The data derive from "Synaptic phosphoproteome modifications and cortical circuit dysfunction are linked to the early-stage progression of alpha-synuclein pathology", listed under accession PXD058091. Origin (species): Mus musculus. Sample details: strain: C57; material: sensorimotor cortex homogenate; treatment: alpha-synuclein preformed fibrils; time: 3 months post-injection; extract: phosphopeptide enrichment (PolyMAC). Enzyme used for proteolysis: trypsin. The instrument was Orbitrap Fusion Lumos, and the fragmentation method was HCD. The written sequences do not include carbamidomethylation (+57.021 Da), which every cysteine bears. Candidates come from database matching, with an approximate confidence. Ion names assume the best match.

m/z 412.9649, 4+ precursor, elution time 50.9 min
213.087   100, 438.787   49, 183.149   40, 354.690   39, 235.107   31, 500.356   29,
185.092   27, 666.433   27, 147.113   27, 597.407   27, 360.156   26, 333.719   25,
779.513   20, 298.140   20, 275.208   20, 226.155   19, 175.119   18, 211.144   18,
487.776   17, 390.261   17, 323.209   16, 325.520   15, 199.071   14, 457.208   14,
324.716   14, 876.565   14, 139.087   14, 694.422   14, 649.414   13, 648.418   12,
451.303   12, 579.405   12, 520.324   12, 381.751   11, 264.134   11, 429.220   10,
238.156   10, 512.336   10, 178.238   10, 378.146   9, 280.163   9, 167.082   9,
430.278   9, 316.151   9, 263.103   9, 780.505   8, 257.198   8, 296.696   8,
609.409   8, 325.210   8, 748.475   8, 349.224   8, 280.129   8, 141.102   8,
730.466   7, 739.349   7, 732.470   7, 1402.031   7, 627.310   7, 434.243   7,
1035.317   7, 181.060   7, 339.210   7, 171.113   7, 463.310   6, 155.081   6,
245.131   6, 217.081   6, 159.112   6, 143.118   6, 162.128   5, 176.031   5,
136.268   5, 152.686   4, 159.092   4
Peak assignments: y1 +K 147.113, y2 +K 275.208, y4 +PK 500.356, y5 +P 597.407, y8++ +PLS(ph) 487.776, y8+++ 325.520, b2 +ES 217.081, b3 +V 316.151, y2-H2O 257.198, y6-H3PO4 666.433, y6-H3PO4++ 333.719, y7-H3PO4 779.513, y7-H3PO4++ 390.261, y8-H3PO4 876.565, y8-H3PO4++ 438.787, b2-H2O 199.071, b3-H2O 298.140, PPK internal 323.209, PDF internal 360.156, PLS(ph) internal 378.146, PPKK internal 451.303, PDFP internal 457.208
Plausible peptides:
#1 ESVPDFPLS(ph)PPKKK - 99%
Mods: phosphorylation on S9; Monoisotopic mass: 1647.8273 Da; Mass error: +1.9 ppm; Matched intensity: 39%; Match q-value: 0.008; Protein match: Stathmin (Stmn1, P54227); Position in protein: 30-43; Species: Mus musculus; Neutral mass: 1647.830 Da; Order not fixed by the main ion series: E1-S2, P4-F6, P7-S9, P11-K12